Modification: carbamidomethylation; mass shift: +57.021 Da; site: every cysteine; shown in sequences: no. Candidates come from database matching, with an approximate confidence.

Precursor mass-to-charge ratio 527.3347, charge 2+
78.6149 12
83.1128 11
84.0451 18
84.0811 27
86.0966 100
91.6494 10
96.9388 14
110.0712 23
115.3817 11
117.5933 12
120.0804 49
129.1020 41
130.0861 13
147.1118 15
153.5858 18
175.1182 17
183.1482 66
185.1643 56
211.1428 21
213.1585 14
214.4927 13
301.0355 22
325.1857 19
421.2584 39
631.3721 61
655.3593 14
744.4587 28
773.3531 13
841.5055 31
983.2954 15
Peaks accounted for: 147.11 (y1 +K), 631.37 (y6), 744.46 (y7 +I), 841.51 (y8 +P), 421.26 (y8^2+), 213.16 (b2 +VL), 129.10 (y1-H2O), 130.09 (y1-NH3), 185.16 (a2), 183.15 (int LP-CO), 211.14 (int LP), 325.19 (int PIGG), 84.05 (Imm-E-H2O), 84.08 (Imm-K-NH3), 86.10 (Imm-L/I)
Peptide call: VLPIGGLKEK
Chance of being right: 0.90
Formula: C49H88N12O13; Explained intensity: 68%; Backbone bonds with an ion: 4 of 9; Protein: Lon protease (lon, A0A0K2GGH6); Position in protein: 725-734; Neutral mass: 1052.655 Da; Stretches of unproven order: V1-L2, G5-E9

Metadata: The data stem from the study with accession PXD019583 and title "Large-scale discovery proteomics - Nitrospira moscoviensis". Taxonomy: Nitrospira moscoviensis. Conditions of this sample: run type: fraction series; strain: M-1; genome: NZ_CP011801.1; material: cells; medium: NOB mineral salts medium with nitrite; setting: membrane bioreactor, steady state; extract: soluble protein fraction, high pH reversed-phase fractionated; fraction: high pH fraction 5. The protease used was trypsin. The instrument in this experiment was Q Exactive.